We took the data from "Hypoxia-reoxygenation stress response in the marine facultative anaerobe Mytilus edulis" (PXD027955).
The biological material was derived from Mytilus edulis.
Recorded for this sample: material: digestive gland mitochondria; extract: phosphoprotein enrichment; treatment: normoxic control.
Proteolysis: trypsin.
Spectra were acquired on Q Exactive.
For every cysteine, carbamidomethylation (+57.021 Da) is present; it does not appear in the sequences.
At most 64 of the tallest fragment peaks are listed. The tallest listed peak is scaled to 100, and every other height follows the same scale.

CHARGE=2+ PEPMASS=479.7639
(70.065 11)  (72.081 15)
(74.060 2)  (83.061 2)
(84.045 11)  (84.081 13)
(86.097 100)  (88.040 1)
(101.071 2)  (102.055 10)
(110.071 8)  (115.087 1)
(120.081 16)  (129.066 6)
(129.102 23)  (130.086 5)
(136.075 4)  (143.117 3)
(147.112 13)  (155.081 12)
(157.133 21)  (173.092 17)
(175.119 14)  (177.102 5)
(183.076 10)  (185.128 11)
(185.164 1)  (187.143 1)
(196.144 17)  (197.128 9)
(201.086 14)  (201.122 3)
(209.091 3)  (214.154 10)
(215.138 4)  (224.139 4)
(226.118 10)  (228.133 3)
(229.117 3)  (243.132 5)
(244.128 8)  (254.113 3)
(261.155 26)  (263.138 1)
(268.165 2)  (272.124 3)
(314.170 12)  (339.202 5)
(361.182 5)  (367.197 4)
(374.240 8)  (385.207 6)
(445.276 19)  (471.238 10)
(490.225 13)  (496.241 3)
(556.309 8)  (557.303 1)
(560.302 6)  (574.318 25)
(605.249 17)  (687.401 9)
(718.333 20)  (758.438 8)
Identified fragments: 147.11 (y1 +K); 261.16 (y2 +N); 374.24 (y3 +I); 445.28 (y4 +A); 574.32 (y5 +E); 687.40 (y6 +L); 758.44 (y7 +A); 201.09 (b2 +EA); 272.12 (b3 +A); 385.21 (b4 +L); 129.10 (y1-H2O); 130.09 (y1-NH3); 556.31 (y5-H2O); 183.08 (b2-H2O); 254.11 (b3-H2O); 367.20 (b4-H2O); 496.24 (b5-H2O); 102.06 (a1); 173.09 (a2); 244.13 (a3); 157.13 (internal-AL-CO); 185.13 (internal-AL); 215.14 (internal-LE-CO); 228.13 (internal-IN); 243.13 (internal-LE); 314.17 (internal-ALE); 84.05 (imm E-H2O); 84.08 (imm K-NH3); 86.10 (imm L/I)
Candidates:
  EAALEAINK | very high, 99%
Mods: none
Calculated mass: 957.5131 Da
Precursor mass error: +0.1 ppm
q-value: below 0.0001
Protein: AIF1 (MEDL_35695, A0A8S3SW58)
Position in protein: 26-34
Taxon: Mytilus edulis
Order taken from the database: E1-A2